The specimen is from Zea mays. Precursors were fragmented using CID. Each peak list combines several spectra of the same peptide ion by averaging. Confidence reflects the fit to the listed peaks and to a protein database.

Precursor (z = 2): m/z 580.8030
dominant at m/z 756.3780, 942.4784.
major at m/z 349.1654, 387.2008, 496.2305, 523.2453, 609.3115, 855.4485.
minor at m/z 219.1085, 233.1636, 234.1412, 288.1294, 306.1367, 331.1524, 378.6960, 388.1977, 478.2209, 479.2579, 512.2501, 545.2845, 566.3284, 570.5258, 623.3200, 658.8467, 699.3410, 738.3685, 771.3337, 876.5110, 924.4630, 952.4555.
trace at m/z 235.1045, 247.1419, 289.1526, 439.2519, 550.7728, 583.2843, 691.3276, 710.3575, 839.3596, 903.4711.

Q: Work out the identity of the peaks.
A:
m/z 234.1412: y2 +SK
m/z 349.1654: y3 +N[Deamidated]
m/z 496.2305: y4 +F
m/z 609.3115: y5 +L
m/z 756.3780: y6 +F
m/z 378.6960: y6++
m/z 855.4485: y7 +V
m/z 942.4784: y8 +S
m/z 545.2845: y9++ +F
m/z 219.1085: b2 +AF
m/z 306.1367: b3 +S
m/z 331.1524: y3-H2O
m/z 478.2209: y4-H2O
m/z 738.3685: y6-H2O
m/z 924.4630: y8-H2O
m/z 288.1294: b3-H2O
m/z 387.2008: b4-H2O
m/z 235.1045: FS internal
m/z 247.1419: VF internal
m/z 523.2453: FLFN[Deamidated] internal
m/z 388.1977: b4-H2O iso1

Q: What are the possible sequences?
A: AFSVFLFN[Deamidated]SK, 0.99

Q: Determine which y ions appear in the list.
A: y2, y3, y4, y5, y6, y7, y8 and y9.

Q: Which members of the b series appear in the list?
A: b2 and b3.